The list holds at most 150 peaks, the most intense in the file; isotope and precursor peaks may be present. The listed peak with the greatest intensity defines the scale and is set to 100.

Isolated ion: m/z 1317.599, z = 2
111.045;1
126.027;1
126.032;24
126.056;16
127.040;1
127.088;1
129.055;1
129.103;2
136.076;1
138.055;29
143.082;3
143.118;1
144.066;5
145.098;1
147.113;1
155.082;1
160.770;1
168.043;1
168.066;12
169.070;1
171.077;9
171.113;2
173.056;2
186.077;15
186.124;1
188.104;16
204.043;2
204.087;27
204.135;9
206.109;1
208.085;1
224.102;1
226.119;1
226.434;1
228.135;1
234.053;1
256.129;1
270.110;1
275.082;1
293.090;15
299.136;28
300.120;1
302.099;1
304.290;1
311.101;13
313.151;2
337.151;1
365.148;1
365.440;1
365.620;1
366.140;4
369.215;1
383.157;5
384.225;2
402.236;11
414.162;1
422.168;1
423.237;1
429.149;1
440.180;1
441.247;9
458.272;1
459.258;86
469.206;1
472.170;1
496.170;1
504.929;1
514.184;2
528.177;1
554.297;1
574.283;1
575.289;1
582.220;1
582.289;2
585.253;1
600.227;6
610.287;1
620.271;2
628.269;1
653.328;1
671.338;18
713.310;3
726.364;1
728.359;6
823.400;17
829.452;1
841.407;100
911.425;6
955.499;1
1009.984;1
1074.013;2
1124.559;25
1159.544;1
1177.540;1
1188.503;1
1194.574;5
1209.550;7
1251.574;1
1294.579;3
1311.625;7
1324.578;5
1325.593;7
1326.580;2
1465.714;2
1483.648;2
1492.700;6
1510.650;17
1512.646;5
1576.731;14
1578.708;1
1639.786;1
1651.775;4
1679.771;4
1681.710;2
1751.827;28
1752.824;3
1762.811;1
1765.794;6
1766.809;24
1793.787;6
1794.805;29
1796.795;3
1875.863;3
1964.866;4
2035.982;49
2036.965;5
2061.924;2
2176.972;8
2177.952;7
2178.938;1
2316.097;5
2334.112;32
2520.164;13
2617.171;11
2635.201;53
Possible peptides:
#1 DGEP[Oxidation]GQP[Oxidation]GLP[Oxidation]GRDGEP[Oxidation]GLP[Oxidation]GPDGPTGK [moderate]
Observed mass: 2633.183 Da
Peak identities:
147.113  y1 +K
204.135  y2 +G
402.236  y4 +PT
459.258  y5 +G
574.283  y6 +D
671.338  y7 +P
728.359  y8 +G
841.407  y9 +P[Oxidation]
1124.559  y12 +P[Oxidation]GL
1751.827  y18
173.056  b2 +DG
302.099  b3 +E
472.170  b5 +P[Oxidation]G
600.227  b6 +Q
1209.550  b12
1324.578  b13 +D
1510.650  b15 +GE
1793.787  b18 +P[Oxidation]GL
129.103  y1-H2O
186.124  y2-H2O
384.225  y4-H2O
441.247  y5-H2O
653.328  y7-H2O
823.400  y9-H2O
2316.097  y24-NH3
1251.574  y26-NH3^2+
582.220  b6-H2O
1765.794  a18
256.129  internal GPT
270.110  internal GPD
299.136  internal P[Oxidation]GQ
300.120  internal GEP[Oxidation]
313.151  internal GPTG
383.157  internal P[Oxidation]GPD
440.180  internal P[Oxidation]GPDG
469.206  internal P[Oxidation]GQP[Oxidation]G
582.289  internal P[Oxidation]GQP[Oxidation]GL
628.269  internal P[Oxidation]GRDGE
1752.824  y18 13C

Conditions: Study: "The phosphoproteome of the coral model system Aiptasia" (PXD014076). Sample source (organism): Exaiptasia diaphana. Experimental condition: material: whole anemones; extract: TiO2 phosphopeptide enrichment after high pH fractionation. Digested with trypsin. Note that fragments of known charge are reported as if singly charged.